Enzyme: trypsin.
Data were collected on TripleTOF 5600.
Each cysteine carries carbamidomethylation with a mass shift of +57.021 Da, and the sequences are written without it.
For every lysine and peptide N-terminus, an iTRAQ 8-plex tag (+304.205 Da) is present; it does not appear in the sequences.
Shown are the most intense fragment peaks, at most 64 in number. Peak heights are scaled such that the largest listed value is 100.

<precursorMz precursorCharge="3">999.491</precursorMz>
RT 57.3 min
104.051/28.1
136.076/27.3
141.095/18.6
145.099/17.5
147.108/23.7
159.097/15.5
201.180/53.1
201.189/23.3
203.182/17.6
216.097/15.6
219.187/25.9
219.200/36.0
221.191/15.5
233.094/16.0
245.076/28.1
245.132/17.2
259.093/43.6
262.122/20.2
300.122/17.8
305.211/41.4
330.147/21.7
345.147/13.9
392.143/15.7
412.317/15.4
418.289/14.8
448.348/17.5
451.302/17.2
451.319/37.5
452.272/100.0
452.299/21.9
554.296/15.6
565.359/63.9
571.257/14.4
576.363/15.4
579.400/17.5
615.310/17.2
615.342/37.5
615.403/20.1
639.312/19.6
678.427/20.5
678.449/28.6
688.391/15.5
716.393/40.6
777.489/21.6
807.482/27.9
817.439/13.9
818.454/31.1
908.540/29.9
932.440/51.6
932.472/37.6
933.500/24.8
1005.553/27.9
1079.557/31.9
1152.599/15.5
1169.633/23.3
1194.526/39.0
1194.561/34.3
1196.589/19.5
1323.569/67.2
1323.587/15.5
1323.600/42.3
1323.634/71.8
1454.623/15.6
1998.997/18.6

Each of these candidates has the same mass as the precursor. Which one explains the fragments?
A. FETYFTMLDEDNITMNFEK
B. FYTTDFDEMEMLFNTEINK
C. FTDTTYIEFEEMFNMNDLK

FYTTDFDEMEMLFNTEINK, listed as B. The b and y ions that match come to 1 for A, 13 for B and 1 for C.

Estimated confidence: secure
Peaks accounted for:
| m/z | ion |
|---|---|
| 565.359 | y2 |
| 1323.600 | b8 |
| 305.211 | intact tag |
| 716.393 | b3 |
| 932.472 | b5 |
| 451.319 | y1 |
| 615.342 | b2 |
| 1194.561 | b7 |
| 908.540 | y5 |
| 678.449 | y3 |
| 104.051 | imm(M) |
| 807.482 | y4 |
| 1005.553 | y6-NH3 |
| 136.076 | imm(Y) |
| 1169.633 | y7 |
| 392.143 | FDE internal |
| 1454.623 | b9 |
| 688.391 | a3 |
| 1152.599 | y7-NH3 |
| 817.439 | b4 |